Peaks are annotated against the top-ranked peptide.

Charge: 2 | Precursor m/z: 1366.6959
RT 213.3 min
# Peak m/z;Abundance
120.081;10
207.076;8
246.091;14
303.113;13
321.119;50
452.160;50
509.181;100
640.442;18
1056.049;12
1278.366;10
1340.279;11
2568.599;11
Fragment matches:
  640.442 y(6)
  207.076 b(1)
  321.119 b(2)
  452.160 b(3)
  509.181 b(4)
  246.091 internal NM
  303.113 internal NMG
  120.081 immonium F
Assignment: (carb)-YNMGLPVDFDQYNELHLPAVILK
ID confidence: 0.40
Competing matches: anything else (0.60)

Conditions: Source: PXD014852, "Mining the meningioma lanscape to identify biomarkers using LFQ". Species of origin: Homo sapiens. Sample conditions: material: brain tumor tissue; clinical group: meningioma. Proteolysis was carried out with trypsin. Instrument = Q Exactive; fragmentation = HCD.